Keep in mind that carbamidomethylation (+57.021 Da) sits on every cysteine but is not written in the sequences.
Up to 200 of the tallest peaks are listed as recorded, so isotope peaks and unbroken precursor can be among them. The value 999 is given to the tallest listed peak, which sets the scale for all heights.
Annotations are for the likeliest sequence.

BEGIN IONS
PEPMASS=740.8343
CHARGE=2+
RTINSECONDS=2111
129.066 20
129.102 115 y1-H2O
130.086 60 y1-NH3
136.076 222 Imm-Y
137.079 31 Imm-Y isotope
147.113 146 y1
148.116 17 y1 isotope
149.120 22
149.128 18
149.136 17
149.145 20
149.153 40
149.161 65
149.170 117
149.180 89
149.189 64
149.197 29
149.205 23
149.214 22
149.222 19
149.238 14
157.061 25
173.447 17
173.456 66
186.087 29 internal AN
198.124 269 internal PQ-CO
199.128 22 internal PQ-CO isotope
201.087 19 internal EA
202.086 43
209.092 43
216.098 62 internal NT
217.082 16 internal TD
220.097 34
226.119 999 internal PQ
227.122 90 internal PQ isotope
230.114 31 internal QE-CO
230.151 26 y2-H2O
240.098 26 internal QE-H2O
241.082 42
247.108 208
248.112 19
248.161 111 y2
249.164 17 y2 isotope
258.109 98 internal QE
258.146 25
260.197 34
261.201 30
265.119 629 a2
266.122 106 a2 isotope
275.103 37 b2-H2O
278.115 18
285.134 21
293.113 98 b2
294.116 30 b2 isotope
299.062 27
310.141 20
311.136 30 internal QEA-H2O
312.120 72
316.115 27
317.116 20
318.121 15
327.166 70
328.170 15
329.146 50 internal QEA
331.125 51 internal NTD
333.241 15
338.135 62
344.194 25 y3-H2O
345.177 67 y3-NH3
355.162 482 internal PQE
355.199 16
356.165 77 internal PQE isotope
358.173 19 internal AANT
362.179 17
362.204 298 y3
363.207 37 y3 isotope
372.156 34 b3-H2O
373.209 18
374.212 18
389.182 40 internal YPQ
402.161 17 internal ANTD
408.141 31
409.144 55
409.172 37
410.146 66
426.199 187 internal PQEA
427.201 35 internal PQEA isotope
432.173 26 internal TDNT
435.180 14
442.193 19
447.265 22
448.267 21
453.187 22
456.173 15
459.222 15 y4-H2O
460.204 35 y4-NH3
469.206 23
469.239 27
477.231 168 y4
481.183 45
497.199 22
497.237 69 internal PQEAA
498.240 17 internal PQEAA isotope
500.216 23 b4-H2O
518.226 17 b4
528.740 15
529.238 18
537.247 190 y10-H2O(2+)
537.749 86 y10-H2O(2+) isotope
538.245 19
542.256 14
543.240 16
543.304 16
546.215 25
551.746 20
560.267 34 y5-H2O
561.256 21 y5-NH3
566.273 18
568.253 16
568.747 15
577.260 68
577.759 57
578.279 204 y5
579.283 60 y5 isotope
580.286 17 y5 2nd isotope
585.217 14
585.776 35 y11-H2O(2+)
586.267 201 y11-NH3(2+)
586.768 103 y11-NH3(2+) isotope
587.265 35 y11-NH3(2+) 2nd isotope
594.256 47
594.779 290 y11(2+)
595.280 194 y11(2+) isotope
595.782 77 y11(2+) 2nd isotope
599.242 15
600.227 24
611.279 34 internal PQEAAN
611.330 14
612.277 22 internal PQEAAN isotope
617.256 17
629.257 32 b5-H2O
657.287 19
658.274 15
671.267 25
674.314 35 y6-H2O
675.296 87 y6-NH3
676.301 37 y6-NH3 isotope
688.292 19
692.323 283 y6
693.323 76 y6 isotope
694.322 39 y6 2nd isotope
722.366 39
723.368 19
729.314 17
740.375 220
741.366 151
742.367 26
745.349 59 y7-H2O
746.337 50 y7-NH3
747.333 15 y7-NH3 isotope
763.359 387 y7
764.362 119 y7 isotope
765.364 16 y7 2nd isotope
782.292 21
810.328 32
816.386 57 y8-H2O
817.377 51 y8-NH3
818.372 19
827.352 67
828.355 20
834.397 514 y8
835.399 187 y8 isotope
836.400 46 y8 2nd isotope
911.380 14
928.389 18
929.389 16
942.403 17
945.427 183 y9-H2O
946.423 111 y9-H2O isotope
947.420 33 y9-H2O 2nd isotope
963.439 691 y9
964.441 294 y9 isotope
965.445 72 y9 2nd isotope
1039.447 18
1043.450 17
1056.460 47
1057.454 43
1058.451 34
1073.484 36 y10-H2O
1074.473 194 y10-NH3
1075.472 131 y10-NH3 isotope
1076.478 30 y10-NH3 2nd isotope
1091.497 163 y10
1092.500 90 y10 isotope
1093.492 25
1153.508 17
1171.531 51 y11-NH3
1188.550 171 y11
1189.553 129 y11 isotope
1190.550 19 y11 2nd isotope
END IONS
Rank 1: EYPQEAANTDNTK (confidence 0.99)
Mods: none
Calculated mass: 1479.6478 Da
Error: +4.2 ppm
Explained intensity: 76%
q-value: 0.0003
From protein: Lipoprotein (HMPREF0397_0449, D5RB64)
Residues: 178-190
Organism: Fusobacterium nucleatum
Stretches of unproven order: E1-Y2

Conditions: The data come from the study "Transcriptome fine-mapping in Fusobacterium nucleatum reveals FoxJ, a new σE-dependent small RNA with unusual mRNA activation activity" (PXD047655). The specimen is from Fusobacterium nucleatum subsp. nucleatum ATCC 23726. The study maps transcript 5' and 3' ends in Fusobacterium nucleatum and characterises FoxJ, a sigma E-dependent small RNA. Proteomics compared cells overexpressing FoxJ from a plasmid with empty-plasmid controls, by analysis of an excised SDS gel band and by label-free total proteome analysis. The sample: strain: ATCC 23726; material: cells; genome: NZ_CP028109.1. The peptides come from proteins digested with trypsin. Tandem mass spectra were obtained on Orbitrap Fusion by means of HCD fragmentation.